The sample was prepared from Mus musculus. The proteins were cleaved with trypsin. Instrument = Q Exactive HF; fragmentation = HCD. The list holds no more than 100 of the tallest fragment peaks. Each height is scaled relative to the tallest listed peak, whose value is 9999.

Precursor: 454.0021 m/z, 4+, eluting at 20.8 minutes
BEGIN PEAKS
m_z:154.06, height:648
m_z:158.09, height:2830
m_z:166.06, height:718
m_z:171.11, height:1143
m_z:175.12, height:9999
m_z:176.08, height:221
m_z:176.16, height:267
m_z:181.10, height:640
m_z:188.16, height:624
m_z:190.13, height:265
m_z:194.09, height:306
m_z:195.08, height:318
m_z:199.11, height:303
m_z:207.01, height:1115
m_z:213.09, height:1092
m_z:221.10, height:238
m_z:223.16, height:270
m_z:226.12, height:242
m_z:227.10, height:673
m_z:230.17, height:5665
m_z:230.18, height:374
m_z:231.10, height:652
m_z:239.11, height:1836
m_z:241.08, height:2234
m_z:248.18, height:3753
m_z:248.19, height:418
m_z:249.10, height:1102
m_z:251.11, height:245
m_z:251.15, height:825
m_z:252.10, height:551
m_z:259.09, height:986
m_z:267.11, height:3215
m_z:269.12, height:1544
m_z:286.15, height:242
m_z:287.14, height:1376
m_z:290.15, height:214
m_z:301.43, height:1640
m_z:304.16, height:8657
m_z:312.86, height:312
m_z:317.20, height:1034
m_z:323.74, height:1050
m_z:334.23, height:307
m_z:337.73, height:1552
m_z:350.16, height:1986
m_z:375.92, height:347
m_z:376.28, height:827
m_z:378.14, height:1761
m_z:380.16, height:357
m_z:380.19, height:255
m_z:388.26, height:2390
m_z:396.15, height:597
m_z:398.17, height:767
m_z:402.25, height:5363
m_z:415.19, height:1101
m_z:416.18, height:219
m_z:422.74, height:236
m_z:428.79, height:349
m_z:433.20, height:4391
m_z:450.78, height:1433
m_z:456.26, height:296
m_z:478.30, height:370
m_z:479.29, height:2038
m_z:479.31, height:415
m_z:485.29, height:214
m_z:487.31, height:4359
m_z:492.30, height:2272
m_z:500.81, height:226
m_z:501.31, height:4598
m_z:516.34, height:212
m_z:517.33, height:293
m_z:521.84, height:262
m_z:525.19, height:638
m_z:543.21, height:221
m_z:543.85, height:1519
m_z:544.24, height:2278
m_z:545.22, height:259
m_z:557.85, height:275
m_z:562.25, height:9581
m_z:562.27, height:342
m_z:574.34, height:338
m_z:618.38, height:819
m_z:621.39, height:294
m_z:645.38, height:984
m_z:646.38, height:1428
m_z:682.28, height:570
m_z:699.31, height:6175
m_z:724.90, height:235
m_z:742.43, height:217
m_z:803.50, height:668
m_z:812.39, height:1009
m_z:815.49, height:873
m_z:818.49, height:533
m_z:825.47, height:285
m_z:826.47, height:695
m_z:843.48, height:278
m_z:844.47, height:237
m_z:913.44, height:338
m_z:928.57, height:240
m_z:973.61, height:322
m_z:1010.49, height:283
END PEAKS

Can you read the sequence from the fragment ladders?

Precursor m/z 454.0021, charge 4+, neutral mass 1811.979 Da.

The y ladder begins at 19.018 (water plus a proton) and is read from the C-terminus:
y1 175.12: +156.10 = R
y2 304.16: +129.04 = E
y3 433.20: +129.04 = E
y4 562.25: +129.05 = E
y5 699.31: +137.06 = H
y6 812.39: +113.08 = L/I
y7 913.44: +101.05 = T
y8 1010.49: +97.05 = P
What is left from the last y ion to MH+: 802.50 = residues not identified by this step

b ions read from the N-terminal end; the starting point is a proton (1.007):
b1 317.20: +316.19 = S with the terminal +229.16
b3 803.50: +486.30 = a gap that may be E + K(+229.16) (this step gives no order)

Sequence with mass gaps: (+229.16)-S[486.30 Da]PTLHEEER. Mass does not tell L from I, so L stands for either.

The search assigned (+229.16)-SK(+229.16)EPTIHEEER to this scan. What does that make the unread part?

486.30 = K(+229.16)E (calculated 486.300)
The peptide's calculated mass is 1811.978 Da.

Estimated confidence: very high
Fragment annotation:
ion	m/z
y1	175.12
y2	304.16
y3	433.20
y4	562.25
y5	699.31
y5^2	350.16
y6	812.39
y7	913.44
y8	1010.49
b1	317.20
b2^2	337.73
b3	803.50
b3^2	402.25
b4^2	450.78
b5^2	501.31
b6^2	557.85
y1-NH3	158.09
y2-H2O	286.15
y2-NH3	287.14
y3-H2O	415.19
y3-NH3	416.18
y4-H2O	544.24
y4-NH3	545.22
y5-NH3	682.28
b5-H2O^2	492.30
int(PT-CO)	171.11
int(PT-H2O)	181.10
int(PT)	199.11
int(IH-CO)	223.16
int(EP)	227.10
int(EE-CO)	231.10
int(HE-CO)	239.11
int(EE-H2O)	241.08
int(HE-H2O)	249.10
int(IH)	251.15
int(EE)	259.09
int(HE)	267.11
int(HEE-H2O)	378.14
int(IHE)	380.19
int(HEE)	396.15
int(K(+229.16)E)	487.31
int(HEEE)	525.19
cleaved tag	230.17